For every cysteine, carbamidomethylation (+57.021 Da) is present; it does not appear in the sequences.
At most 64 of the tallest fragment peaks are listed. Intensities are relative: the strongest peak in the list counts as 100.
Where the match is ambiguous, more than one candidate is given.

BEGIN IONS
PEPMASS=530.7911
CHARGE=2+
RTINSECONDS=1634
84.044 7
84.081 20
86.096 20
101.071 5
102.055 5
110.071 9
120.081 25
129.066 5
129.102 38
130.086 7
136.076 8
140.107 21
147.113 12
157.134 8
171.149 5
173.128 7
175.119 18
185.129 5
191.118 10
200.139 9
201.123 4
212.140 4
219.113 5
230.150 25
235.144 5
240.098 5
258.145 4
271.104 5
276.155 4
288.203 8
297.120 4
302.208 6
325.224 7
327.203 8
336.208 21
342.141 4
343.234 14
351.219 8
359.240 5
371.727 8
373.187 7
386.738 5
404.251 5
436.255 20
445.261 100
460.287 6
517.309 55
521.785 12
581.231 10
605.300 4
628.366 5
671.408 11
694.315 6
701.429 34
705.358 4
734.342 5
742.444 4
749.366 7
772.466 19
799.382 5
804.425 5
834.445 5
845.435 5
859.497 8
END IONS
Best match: GGSSAK[Propionyl]GTALR (confidence 90%)
Calculated mass: 1059.5673 Da; Explained intensity: 28%; Bond coverage: 8 of 10; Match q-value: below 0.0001; From protein: 2'-5'-oligoadenylate synthase 3 (OAS3, Q9Y6K5); Organism: Homo sapiens; Neutral mass: 1059.568 Da; Order not shown by the fragments: G1-S3
Fragment assignments: 175.12 = y1, 288.20 = y2, 359.24 = y3, 460.29 = y4, 517.31 = y5, 701.43 = y6, 351.22 = y6++, 772.47 = y7, 386.74 = y7++, 859.50 = y8, 271.10 = b4-H2O, 342.14 = b5-H2O, 521.79 = precursor-H2O++, 86.10 = imm. L/I

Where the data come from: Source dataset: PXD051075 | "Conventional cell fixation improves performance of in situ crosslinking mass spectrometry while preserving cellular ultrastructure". Species in the dataset: Escherichia coli and Homo sapiens. The sample: strain: A549; material: cells; treatment: no fixation; dose: 1 mM labeling reagent; time: 30 min labeling; medium: Ham's F-12K with 10% FBS. Enzyme used for proteolysis: trypsin. Instrument: Orbitrap Eclipse; fragmentation: HCD.